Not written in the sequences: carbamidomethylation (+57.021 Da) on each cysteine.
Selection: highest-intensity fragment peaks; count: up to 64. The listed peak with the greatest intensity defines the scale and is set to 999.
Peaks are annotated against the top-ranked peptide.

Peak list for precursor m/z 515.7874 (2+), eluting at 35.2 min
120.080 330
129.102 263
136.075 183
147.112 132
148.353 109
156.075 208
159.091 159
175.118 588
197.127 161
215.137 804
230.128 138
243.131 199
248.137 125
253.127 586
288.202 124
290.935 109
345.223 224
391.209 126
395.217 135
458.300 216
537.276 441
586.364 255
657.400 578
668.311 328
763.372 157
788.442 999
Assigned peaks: 788.442 y7; 215.137 a2; 175.118 y1; 657.400 y6; 586.364 y5; 345.223 y3; 458.300 y4; 243.131 b2; 288.202 y2
Candidates:
1. EIMAQLGIR (0.99)
PTMs: none; Calculated mass: 1029.5641 Da; Precursor mass error: -3.7 ppm; Explained intensity: 52%; Cleavages seen: 7 of 8; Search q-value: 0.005; Observed mass: 1029.560 Da; Stretches of unproven order: E1-I2

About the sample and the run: Digestion of the proteins employed trypsin. Instrument: Orbitrap Exploris 480, HCD.